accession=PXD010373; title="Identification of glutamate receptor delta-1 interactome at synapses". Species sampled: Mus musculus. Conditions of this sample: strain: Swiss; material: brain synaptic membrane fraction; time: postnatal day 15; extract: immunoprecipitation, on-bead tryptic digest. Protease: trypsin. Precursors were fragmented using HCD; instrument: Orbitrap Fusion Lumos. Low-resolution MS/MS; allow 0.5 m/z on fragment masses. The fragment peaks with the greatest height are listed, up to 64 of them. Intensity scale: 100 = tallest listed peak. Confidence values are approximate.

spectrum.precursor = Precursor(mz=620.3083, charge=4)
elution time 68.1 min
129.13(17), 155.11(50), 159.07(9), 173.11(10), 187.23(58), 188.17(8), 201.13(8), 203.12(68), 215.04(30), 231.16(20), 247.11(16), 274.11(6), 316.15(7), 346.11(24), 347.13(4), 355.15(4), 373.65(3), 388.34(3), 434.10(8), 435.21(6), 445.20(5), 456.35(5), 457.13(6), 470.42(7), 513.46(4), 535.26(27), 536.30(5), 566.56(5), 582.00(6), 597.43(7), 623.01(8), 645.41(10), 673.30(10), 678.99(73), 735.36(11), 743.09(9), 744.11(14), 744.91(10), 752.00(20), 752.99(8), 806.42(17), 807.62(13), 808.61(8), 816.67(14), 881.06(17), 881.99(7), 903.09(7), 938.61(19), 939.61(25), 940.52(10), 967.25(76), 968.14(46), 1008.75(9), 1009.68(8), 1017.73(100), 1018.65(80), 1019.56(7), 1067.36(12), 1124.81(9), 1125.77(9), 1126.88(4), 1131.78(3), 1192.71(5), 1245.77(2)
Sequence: VMDVTGDEEEEIKQEINMLKK
Certainty: near certain, 99%
Mods: none
Calculated monoisotopic mass: 2477.2029 Da
Mass error: +0.5 ppm
Source protein: Traf2 and NCK-interacting protein kinase (Tnik, P83510)
Protein's organism: Mus musculus
Identified fragments:
  1017.73 y17 2+
  967.25 y16 2+
  678.99 y17 3+
  203.12 a2
  346.11 b3
  752.00 y12 2+
  231.16 b2
  938.61 y15 2+
  129.13 y1-H2O
  881.06 y14 2+
  816.67 y13 2+
  1067.36 y18 2+
  1008.75 y17-H2O 2+
  743.09 y12-H2O 2+
  1124.81 y19 2+
  623.01 y10 2+
  445.20 b4
  566.56 y9 2+
  373.65 y6 2+
  388.34 y3
  1131.78 y9